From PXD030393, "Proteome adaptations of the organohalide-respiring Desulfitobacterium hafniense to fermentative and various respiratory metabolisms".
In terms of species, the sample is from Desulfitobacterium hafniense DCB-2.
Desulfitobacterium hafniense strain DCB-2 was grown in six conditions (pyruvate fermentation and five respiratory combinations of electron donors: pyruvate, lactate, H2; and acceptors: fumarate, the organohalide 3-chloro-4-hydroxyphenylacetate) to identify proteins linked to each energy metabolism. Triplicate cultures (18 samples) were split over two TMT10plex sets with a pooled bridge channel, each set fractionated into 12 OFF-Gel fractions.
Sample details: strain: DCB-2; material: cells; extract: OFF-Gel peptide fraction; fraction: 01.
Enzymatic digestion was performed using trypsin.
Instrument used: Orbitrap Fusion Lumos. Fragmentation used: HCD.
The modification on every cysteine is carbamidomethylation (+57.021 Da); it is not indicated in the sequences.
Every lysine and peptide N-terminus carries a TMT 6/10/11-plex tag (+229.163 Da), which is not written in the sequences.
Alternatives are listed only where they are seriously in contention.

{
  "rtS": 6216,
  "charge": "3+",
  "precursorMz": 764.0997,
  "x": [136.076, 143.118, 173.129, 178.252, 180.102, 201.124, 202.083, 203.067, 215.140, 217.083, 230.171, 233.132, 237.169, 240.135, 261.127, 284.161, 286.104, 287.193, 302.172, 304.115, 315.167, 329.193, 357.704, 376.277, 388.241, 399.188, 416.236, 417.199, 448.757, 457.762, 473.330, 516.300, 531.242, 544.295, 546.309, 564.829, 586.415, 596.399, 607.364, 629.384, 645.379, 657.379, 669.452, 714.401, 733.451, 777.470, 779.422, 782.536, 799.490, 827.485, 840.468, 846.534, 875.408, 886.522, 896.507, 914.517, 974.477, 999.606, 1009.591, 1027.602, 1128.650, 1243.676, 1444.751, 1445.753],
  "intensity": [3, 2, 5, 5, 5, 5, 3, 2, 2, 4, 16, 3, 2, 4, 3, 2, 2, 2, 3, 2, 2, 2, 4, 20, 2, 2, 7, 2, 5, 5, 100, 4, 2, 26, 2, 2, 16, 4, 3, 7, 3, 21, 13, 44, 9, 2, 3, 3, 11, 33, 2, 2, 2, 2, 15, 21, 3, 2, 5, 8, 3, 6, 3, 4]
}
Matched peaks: {"173.129": "internal-IS-CO", "201.124": "internal-IS", "202.083": "internal-SN", "203.067": "internal-DS", "215.140": "internal-LT", "217.083": "internal-TD", "230.171": "whole tag", "233.132": "internal-LM[Oxidation]-CO", "237.169": "y(2) 2+", "261.127": "internal-LM[Oxidation]", "284.161": "internal-SLT-H2O", "286.104": "internal-TDS-H2O", "287.193": "b(1)", "302.172": "internal-SLT", "304.115": "internal-TDS", "315.167": "internal-SNL", "376.277": "y(1)", "388.241": "a(2)", "416.236": "b(2)", "417.199": "internal-SLTD", "473.330": "y(2)", "516.300": "a(3)", "544.295": "b(3)", "586.415": "y(3)", "629.384": "a(4)", "657.379": "b(4)", "669.452": "y(4)-CH4SO", "714.401": "b(5)", "733.451": "y(4)", "782.536": "y(5)-CH4SO", "799.490": "a(6)", "827.485": "b(6)", "846.534": "y(5)", "886.522": "a(7)", "896.507": "b(7)-H2O", "914.517": "b(7)", "999.606": "a(8)", "1009.591": "b(8)-H2O", "1027.602": "b(8)", "1128.650": "b(9)", "1243.676": "b(10)", "1444.751": "b(12)", "1445.753": "b(12) isotope"}
Sequence: GEQIGISLTDSNLM[Oxidation]LPK (prob. 0.99)
Modifications: oxidation on M14
Formula: C94[13C]8H174N22[15N]2O32S
Monoisotopic mass: 2289.2656 Da
Precursor mass error: +5.1 ppm
Backbone bonds with an ion: 15 of 16
Observed mass: 2289.277 Da
Residues whose order the peaks leave open: S11-N12